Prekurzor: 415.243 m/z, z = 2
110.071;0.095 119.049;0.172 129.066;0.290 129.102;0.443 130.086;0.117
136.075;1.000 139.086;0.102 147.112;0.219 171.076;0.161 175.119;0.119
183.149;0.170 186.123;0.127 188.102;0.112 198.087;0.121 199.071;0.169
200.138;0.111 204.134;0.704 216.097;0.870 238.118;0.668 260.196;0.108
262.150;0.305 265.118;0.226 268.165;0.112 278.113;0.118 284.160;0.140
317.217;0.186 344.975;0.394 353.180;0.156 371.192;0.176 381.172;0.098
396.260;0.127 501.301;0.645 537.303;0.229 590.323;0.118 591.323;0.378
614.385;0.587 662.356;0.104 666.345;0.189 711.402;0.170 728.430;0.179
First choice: TNLSPLGK - high, 99%
Elemental formula: C36H64N10O12; Monoisotopic mass: 828.4705 Da; Bond coverage: 6 of 7; Neutral mass: 828.471 Da
Peak assignments: b2 at 216.097, y2 at 204.134, y5 at 501.301, y6 at 614.385, y1-H2O at 129.102, y1 at 147.112, b7-NH3 at 666.345, y3 at 317.217, y7 at 728.430, y7-NH3 at 711.402, b2-NH3 at 199.071, y2-H2O at 186.123, y4-H2O at 396.260, b2-H2O at 198.087, y1-NH3 at 130.086, internal-PLG at 268.165, a2 at 188.102

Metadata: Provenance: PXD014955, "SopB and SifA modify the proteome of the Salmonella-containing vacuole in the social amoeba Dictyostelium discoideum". The study's record names Dictyostelium discoideum and Salmonella enterica subsp. enterica serovar Typhimurium str. 14028S. Sample conditions: fraction: gel slice 2. The digestion used trypsin. The instrument in this experiment was Q Exactive; ions were fragmented by HCD.